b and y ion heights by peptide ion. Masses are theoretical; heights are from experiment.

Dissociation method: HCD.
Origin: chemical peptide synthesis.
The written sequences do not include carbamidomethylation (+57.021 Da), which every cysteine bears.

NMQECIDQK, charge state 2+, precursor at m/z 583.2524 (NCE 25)
(147.113 | 11) y_1
(246.091 | 32) b_2
(275.171 | 22) y_2
(332.160 | 1) y_5++
(374.149 | 21) b_3
(390.198 | 27) y_3
(460.711 | 18) y_7++
(503.192 | 8) b_4
(503.282 | 9) y_4
(526.231 | 27) y_8++
(663.223 | 2) b_5
(663.313 | 29) y_5
(776.307 | 4) b_6
(792.356 | 66) y_6
(891.333 | 5) b_7
(920.414 | 100) y_7
(1019.392 | 3) b_8
(1051.455 | 3) y_8

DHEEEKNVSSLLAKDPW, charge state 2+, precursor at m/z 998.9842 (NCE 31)
(205.097 | 9) y_1
(253.093 | 26) b_2
(302.150 | 100) y_2
(382.136 | 20) b_3
(417.177 | 22) y_3
(511.178 | 11) b_4
(545.272 | 13) y_4
(616.309 | 9) y_5
(634.791 | 7) b_11++
(640.221 | 14) b_5
(691.333 | 4) b_12++
(729.393 | 4) y_6
(768.316 | 5) b_6
(790.899 | 12) b_14++
(848.413 | 63) b_15++
(882.359 | 6) b_7
(896.939 | 6) b_16++
(941.471 | 7) y_16++
(981.427 | 16) b_8
(1068.459 | 3) b_9
(1155.491 | 3) b_10
(1268.575 | 4) b_11
(1381.659 | 7) b_12
(1452.697 | 6) b_13
(1695.818 | 3) b_15

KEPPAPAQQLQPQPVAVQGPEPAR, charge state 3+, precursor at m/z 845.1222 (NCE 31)
(175.119 | 4) y_1
(258.145 | 6) b_2
(285.156 | 1) y_5++
(310.674 | 1) b_6++
(343.209 | 12) y_3
(346.192 | 2) b_7++
(355.198 | 3) b_3
(410.222 | 3) b_8++
(427.230 | 1) y_8++
(452.250 | 1) b_4
(474.251 | 11) b_9++
(523.287 | 27) b_5
(530.793 | 11) b_10++
(560.809 | 25) y_11++
(569.304 | 9) y_5
(594.822 | 17) b_11++
(620.340 | 2) b_6
(626.326 | 26) y_6
(643.349 | 4) b_12++
(673.365 | 14) y_13++
(691.377 | 7) b_7
(707.378 | 9) b_13++
(754.384 | 19) y_7
(755.904 | 2) b_14++
(805.438 | 2) b_15++
(819.436 | 9) b_8
(840.957 | 2) b_16++
(853.453 | 15) y_8
(924.490 | 28) y_9
(947.495 | 13) b_9
(1006.040 | 1) y_19++
(1023.558 | 5) y_10
(1060.579 | 13) b_10
(1120.611 | 100) y_11
(1138.611 | 8) y_22++
(1188.637 | 40) b_11
(1248.670 | 4) y_12
(1345.722 | 51) y_13
(1413.749 | 5) b_13
(1473.781 | 2) y_14

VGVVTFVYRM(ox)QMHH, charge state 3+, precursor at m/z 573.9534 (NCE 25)
(156.077 | 55) y_1
(157.097 | 11) b_2
(256.166 | 30) b_3
(355.234 | 5) b_4
(456.282 | 4) b_5
(509.721 | 6) y_7++
(559.255 | 9) y_8++
(632.789 | 26) y_9++
(683.313 | 100) y_10++
(732.847 | 94) y_11++
(782.382 | 26) y_12++
(782.892 | 28) b_13++
(810.892 | 73) y_13++

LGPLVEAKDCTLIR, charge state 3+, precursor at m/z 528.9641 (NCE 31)
(171.113 | 32) b_2
(175.119 | 42) y_1
(268.166 | 24) b_3
(453.247 | 10) y_7++
(488.766 | 31) y_8++
(553.287 | 29) y_9++
(602.821 | 100) y_10++
(649.345 | 15) b_12++
(659.363 | 45) y_11++
(662.365 | 13) y_5
(707.890 | 39) y_12++
(736.401 | 72) y_13++
(777.392 | 16) y_6
(905.487 | 11) y_7
(976.524 | 10) y_8

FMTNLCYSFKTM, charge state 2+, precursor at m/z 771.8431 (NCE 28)
(150.058 | 29) y_1
(279.116 | 100) b_2
(379.201 | 75) y_3
(380.164 | 33) b_3
(468.701 | 2) y_7++
(494.207 | 12) b_4
(525.243 | 2) y_8++
(526.269 | 44) y_4
(607.291 | 27) b_5
(613.301 | 56) y_5
(697.318 | 3) b_11++
(698.309 | 3) y_11++
(767.321 | 8) b_6
(776.365 | 39) y_6
(936.395 | 65) y_7
(1017.417 | 4) b_8
(1049.479 | 25) y_8
(1163.522 | 28) y_9
(1264.570 | 67) y_10
(1393.628 | 2) b_11
(1395.611 | 6) y_11

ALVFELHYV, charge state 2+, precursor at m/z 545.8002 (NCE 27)
(118.086 | 5) y_1
(185.128 | 83) b_2
(281.150 | 3) y_2
(284.197 | 22) b_3
(404.205 | 4) y_6++
(418.208 | 20) y_3
(431.265 | 2) b_4
(453.740 | 14) y_7++
(487.261 | 2) b_8++
(510.282 | 1) y_8++
(531.293 | 15) y_4
(660.335 | 33) y_5
(807.404 | 100) y_6
(810.451 | 2) b_7
(906.472 | 74) y_7
(973.514 | 2) b_8
(1019.556 | 2) y_8

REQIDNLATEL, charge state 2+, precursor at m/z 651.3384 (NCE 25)
(132.102 | 6) y_1
(261.145 | 20) y_2
(362.192 | 28) y_3
(378.685 | 8) b_6++
(414.210 | 3) b_3
(433.229 | 8) y_4
(435.227 | 38) b_7++
(470.746 | 29) b_8++
(521.270 | 27) b_9++
(527.294 | 10) b_4
(585.791 | 9) b_10++
(642.321 | 58) b_5
(756.363 | 32) b_6
(869.448 | 51) b_7
(940.485 | 100) b_8
(1041.532 | 64) b_9
(1170.575 | 23) b_10

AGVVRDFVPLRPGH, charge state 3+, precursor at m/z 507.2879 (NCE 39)
(129.066 | 4) b_2
(156.077 | 26) y_1
(213.098 | 5) y_2
(228.134 | 7) b_3
(242.156 | 1) b_5++
(299.669 | 3) b_6++
(310.151 | 26) y_3
(327.203 | 2) b_4
(338.698 | 21) y_6++
(388.232 | 6) y_7++
(466.252 | 8) y_4
(483.304 | 4) b_5
(579.336 | 21) y_5
(597.331 | 2) y_10++
(598.331 | 49) b_6
(605.856 | 2) b_11++
(646.865 | 4) y_11++
(654.383 | 1) b_12++
(676.389 | 100) y_6
(682.893 | 2) b_13++
(696.399 | 3) y_12++
(724.910 | 13) y_13++
(745.399 | 41) b_7
(775.457 | 3) y_7
(844.468 | 7) b_8
(922.526 | 2) y_8
(1037.553 | 1) y_9
(1054.604 | 1) b_10

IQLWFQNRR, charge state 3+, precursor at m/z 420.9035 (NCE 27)
(175.119 | 3) y_1
(242.150 | 10) b_2
(287.164 | 1) y_4++
(355.234 | 1) b_3
(360.699 | 4) y_5++
(453.738 | 20) y_6++
(510.280 | 100) y_7++
(573.322 | 1) y_4
(574.310 | 67) y_8++
(720.390 | 1) y_5
(906.469 | 1) y_6

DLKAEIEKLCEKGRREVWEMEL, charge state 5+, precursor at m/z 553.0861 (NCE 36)
(132.102 | 100) y_1
(229.118 | 10) b_2
(261.145 | 2) y_2
(279.150 | 1) b_5++
(357.213 | 2) b_3
(428.250 | 7) b_4
(464.261 | 1) b_8++
(520.803 | 2) b_9++
(557.293 | 10) b_5
(612.303 | 1) y_14+++
(665.340 | 1) b_11++
(670.377 | 4) b_6
(729.387 | 2) b_12++
(735.710 | 1) y_17+++
(747.732 | 1) b_18+++
(790.746 | 30) b_19+++
(799.420 | 2) b_7
(802.403 | 7) y_19+++
(834.426 | 7) b_20+++
(917.951 | 1) y_14++
(927.515 | 1) b_8

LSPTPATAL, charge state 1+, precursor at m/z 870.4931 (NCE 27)
(304.187 | 6) y_3
(399.224 | 6) b_4
(472.277 | 100) y_5
(567.314 | 5) b_6
(668.361 | 4) b_7
(670.377 | 52) y_7
(739.398 | 11) b_8
(757.409 | 7) y_8

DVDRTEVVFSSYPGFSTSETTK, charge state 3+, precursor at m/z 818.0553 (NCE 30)
(147.113 | 10) y_1
(349.208 | 3) y_3
(408.198 | 5) b_7++
(457.733 | 8) b_8++
(527.756 | 53) y_10++
(531.267 | 4) b_9++
(565.283 | 6) y_5
(609.288 | 11) y_11++
(666.330 | 8) y_6
(716.321 | 6) b_6
(753.362 | 14) y_7
(815.389 | 31) b_7
(900.431 | 6) y_8
(914.458 | 53) b_8
(957.452 | 21) y_9
(1054.505 | 100) y_10
(1061.526 | 11) b_9
(1217.568 | 36) y_11
(1235.590 | 16) b_11
(1398.654 | 18) b_12